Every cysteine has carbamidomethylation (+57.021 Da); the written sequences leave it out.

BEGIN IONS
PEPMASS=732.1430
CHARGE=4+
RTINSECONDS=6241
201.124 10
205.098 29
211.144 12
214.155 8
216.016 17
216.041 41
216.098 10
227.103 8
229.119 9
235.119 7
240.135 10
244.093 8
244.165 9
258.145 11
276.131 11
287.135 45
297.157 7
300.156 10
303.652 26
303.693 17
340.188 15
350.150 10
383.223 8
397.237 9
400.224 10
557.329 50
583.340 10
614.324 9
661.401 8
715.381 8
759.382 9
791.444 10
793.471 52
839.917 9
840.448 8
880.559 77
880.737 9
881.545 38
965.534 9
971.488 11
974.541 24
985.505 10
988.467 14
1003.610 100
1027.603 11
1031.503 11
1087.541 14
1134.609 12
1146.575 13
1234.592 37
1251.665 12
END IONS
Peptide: SAQIIDLTHQINENSPHFPLLPALEK [0.60]
Neutral mass: 2924.543 Da
Interpreted peaks: y5 = 557.329; y8 = 880.559; y9 = 1027.603; b3 = 287.135; b4 = 400.224; y2-18 = 258.145

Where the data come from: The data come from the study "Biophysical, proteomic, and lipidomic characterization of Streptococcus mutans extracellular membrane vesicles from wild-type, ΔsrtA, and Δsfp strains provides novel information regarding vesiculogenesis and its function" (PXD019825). Sample species: Streptococcus mutans serotype C. Experimental condition: material: cytoplasmic membrane; medium: Terleckyj defined medium; genotype: wild type. enzyme=trypsin. Note that the instrument was Q Exactive HF.